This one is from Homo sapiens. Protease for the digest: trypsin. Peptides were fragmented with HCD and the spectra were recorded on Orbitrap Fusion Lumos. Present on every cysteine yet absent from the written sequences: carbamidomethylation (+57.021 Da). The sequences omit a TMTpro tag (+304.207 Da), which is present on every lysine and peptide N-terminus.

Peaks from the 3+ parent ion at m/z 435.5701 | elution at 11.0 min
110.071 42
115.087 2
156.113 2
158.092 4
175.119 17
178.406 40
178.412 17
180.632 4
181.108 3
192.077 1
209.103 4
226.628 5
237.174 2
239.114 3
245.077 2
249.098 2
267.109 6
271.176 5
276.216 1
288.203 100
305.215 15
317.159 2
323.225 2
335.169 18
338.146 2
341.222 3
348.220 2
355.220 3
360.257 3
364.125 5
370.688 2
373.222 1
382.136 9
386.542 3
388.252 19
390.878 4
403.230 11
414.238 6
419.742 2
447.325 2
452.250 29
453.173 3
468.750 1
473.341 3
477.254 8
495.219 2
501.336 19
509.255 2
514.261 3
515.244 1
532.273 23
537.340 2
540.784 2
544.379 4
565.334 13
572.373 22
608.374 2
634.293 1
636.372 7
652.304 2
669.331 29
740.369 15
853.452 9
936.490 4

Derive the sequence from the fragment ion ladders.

For precursor m/z 435.5701 and charge 3+: neutral mass 1303.688 Da.

Starting from water plus a proton (19.018), the y series reads from the C-terminus:
y1 175.119: +156.101 = R
y2 288.203: +113.084 = L/I
y3 403.230: +115.027 = D
y4 532.273: +129.043 = E
y5 669.331: +137.058 = H
y6 740.369: +71.038 = A
y7 853.452: +113.083 = L/I
MH+ - last y ion: 451.24 = M(+15.99) with the terminal +304.21

The b-ion series, read from the N-terminus, with a start of 1.007 (one proton):
b1 452.250: +451.243 = M(+15.99) with the terminal +304.21
b2 565.334: +113.084 = L/I
b3 636.372: +71.038 = A

M[Oxidation]LAHEDLR is the matched peptide, and its calculated mass is 1303.688 Da. The steps do not tell L from I, so the letters chosen there are not shown by the ladders.

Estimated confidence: 99%
Fragment ions:
m/z 110.071: immonium H
m/z 158.092: y1-NH3
m/z 175.119: y1
m/z 181.108: int. AH-CO
m/z 209.103: int. AH
m/z 239.114: int. HE-CO
m/z 245.077: int. ED
m/z 249.098: int. HE-H2O
m/z 267.109: int. HE
m/z 271.176: y2-NH3
m/z 288.203: y2
m/z 305.215: tag ion
m/z 335.169: y5(2+)
m/z 338.146: int. AHE
m/z 364.125: int. HED-H2O
m/z 370.688: y6(2+)
m/z 382.136: int. HED
m/z 403.230: y3
m/z 414.238: p-CH4SO(3+)
m/z 452.250: b1
m/z 453.173: int. AHED
m/z 495.219: int. HEDL
m/z 501.336: b2-CH4SO
m/z 509.255: b6(2+)
m/z 514.261: y4-H2O
m/z 515.244: y4-NH3
m/z 532.273: y4
m/z 537.340: a2
m/z 565.334: b2
m/z 572.373: b3-CH4SO
m/z 608.374: a3
m/z 636.372: b3
m/z 652.304: y5-NH3
m/z 669.331: y5
m/z 740.369: y6
m/z 853.452: y7